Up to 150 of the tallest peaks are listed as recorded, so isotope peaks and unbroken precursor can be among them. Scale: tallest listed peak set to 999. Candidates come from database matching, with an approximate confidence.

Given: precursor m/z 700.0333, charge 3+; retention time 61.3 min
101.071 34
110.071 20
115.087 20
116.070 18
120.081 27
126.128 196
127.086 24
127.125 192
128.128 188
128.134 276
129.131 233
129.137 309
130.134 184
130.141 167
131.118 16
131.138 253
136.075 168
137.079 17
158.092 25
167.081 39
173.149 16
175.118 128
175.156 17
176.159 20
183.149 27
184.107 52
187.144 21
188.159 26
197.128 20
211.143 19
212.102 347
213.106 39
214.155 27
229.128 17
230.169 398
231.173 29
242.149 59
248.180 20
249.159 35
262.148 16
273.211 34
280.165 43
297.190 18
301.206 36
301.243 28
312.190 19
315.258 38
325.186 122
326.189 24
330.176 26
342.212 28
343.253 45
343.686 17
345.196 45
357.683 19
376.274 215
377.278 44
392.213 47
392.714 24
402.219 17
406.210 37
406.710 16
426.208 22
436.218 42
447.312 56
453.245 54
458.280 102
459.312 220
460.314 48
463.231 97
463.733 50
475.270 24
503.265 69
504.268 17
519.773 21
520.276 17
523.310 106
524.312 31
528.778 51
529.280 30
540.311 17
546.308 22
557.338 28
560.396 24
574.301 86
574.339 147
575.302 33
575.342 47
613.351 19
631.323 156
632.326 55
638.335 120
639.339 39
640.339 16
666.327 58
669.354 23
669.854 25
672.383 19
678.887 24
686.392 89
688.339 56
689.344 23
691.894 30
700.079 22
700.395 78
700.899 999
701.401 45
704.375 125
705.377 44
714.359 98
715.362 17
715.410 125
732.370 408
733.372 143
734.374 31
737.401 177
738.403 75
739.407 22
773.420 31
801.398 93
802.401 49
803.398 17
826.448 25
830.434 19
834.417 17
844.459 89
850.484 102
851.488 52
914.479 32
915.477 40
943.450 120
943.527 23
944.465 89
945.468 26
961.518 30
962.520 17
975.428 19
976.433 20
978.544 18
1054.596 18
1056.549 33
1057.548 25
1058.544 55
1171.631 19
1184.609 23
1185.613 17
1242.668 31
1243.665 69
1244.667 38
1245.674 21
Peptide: (tmt)-DGTAGTPNLQLYDM(ox)K(tmt) - 0.99
PTMs: a TMT 6/10/11-plex tag on the N-terminus, oxidation on M14 and a TMT 6/10/11-plex tag on K15 | Chemical formula: C85[13C]8H150N20[15N]2O30S | Precursor error: -1.8 ppm | Explained intensity: 57% | Cleavages seen: 12 of 14 | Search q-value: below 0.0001 | Protein match: Eukaryotic translation initiation factor 2A (Eif2a, Q8BJW6) | Species: Mus musculus | Order taken from the database: P7-L9
Annotated peaks: 101.07 imm. Q, 126.13 reporter, 127.13 reporter, 128.13 reporter, 128.13 reporter, 129.13 reporter, 129.14 reporter, 130.13 reporter, 130.14 reporter, 131.14 reporter, 136.08 imm. Y, 137.08 imm. Y iso1, 230.17 intact tag, 231.17 intact tag iso1, 325.19 int. PNL, 326.19 int. PNL iso1, 345.20 b1, 376.27 y1, 377.28 y1 iso1, 402.22 b2, 453.25 int. PNLQ, 459.31 y2-CH4SO, 460.31 y2-CH4SO iso1, 475.27 a3, 503.27 b3, 504.27 b3 iso1, 523.31 y2, 524.31 y2 iso1, 546.31 a4, 574.30 b4, 574.34 y3-CH4SO, 575.30 b4 iso1, 575.34 y3-CH4SO iso1, 631.32 b5, 632.33 b5 iso1, 638.34 y3, 639.34 y3 iso1, 640.34 y3 iso2, 704.38 a6, 705.38 a6 iso1, 714.36 b6-H2O, 715.36 b6-H2O iso1, 732.37 b6, 733.37 b6 iso1, 734.37 b6 iso2, 737.40 y4-CH4SO, 738.40 y4-CH4SO iso1, 739.41 y4-CH4SO iso2, 801.40 y4, 802.40 y4 iso1, 803.40 y4 iso2, 850.48 y5-CH4SO, 851.49 y5-CH4SO iso1, 914.48 y5, 978.54 y6-CH4SO, 1056.55 b9, 1057.55 b9 iso1, 1184.61 b10, 1185.61 b10 iso1

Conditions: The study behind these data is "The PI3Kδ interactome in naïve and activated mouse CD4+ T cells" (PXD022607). The sample derives from Mus musculus. Sample details: material: CD4+ T cell blasts; extract: streptavidin affinity purification; mixed: p110δ-AviTag vs control pull-down, unstimulated vs TCR-stimulated. Enzyme used for proteolysis: trypsin. Spectra from Q Exactive Plus, fragmentation method HCD.